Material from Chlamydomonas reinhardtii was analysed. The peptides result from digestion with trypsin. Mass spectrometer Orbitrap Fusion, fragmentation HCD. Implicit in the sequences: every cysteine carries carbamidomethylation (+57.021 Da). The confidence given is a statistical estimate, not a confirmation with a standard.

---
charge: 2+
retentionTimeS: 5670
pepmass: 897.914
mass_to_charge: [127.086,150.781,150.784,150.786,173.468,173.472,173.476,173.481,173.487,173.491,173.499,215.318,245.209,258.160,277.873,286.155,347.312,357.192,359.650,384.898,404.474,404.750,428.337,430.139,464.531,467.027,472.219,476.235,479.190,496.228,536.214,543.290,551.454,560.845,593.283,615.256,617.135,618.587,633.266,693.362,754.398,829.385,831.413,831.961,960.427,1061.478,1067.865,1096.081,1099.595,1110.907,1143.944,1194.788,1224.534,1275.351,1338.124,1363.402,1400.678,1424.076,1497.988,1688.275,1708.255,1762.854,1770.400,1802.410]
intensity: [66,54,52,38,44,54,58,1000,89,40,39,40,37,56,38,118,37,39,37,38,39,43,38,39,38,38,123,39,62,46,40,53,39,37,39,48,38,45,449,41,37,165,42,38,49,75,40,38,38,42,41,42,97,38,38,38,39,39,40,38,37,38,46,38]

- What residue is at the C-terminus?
  Lysine, symbol K.

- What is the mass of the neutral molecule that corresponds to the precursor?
  The m/z less the proton mass (1.00728), all multiplied by 2, is 1793.813 Da.

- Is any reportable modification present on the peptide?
  No, none.

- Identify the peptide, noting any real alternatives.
  1. VWADVYTMPVPGCDGK (confident, 99%)

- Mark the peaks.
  {"258.16": "a2", "286.16": "b2", "357.19": "b3", "430.14": "internal PGCD", "472.22": "b4", "479.19": "y4", "536.21": "y5", "615.26": "y6-H2O", "633.27": "y6", "829.39": "y8", "960.43": "y9", "1061.48": "y10", "1224.53": "y11"}